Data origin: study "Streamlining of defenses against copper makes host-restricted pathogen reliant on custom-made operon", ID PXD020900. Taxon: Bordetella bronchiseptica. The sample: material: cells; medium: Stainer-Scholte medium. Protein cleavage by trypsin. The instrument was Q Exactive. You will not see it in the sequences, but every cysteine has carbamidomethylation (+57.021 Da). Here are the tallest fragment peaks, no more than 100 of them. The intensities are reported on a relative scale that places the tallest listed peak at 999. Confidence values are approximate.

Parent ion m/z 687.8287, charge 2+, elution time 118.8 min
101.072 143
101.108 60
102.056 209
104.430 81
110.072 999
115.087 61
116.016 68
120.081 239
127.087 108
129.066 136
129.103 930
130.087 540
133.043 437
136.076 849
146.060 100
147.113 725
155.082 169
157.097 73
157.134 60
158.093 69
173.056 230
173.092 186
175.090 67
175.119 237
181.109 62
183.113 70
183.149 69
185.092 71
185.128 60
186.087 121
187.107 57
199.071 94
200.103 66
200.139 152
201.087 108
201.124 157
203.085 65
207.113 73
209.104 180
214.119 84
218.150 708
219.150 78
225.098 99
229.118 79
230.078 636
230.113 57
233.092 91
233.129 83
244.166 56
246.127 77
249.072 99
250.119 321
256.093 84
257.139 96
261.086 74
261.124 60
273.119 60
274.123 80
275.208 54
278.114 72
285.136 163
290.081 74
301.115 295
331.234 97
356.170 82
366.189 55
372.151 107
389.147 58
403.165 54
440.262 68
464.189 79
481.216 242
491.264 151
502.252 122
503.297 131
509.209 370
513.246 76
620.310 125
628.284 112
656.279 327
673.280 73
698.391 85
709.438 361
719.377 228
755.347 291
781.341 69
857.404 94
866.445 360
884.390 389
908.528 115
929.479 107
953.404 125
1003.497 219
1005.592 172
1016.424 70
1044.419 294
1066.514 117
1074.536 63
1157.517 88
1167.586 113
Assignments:
110.072 imm. H
129.103 y1-H2O
147.113 y1
218.150 y2
230.078 b3
130.087 y1-NH3
133.043 imm. C(cam)
884.390 b9
509.209 b6
866.445 y7
656.279 b7
301.115 b4
1044.419 b10
755.347 b8
481.216 a6
120.081 imm. F
173.056 b2
719.377 y6
1003.497 y8
102.056 imm. E
209.104 internal AH
285.136 internal HF
201.124 y2-NH3
200.139 y2-H2O
491.264 y4
101.072 internal GA-CO
129.066 internal GA
620.310 y5
502.252 y8++
186.087 internal GGA
628.284 a7
372.151 b5
331.234 y3
257.139 internal HF-CO
356.170 internal AHF
274.123 internal CI
229.118 internal VE
246.127 internal CI-CO
513.246 internal HFVE
290.081 internal EC
1016.424 a10
200.103 internal GAA
1074.536 y9
181.109 internal AH-CO
101.108 imm. K
157.134 internal IA-CO
273.119 a4
185.128 internal IA
389.147 internal VEC
403.165 internal ECI
Top candidate: DGGAAHFVECIAK [99%]
Molecular formula: C59H91N17O19S
Calculated mass: 1373.6398 Da
Explained intensity: 67%
Cleavages seen: 11 of 12
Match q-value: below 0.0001
Taxon: Bordetella bronchiseptica
Measured neutral mass: 1373.643 Da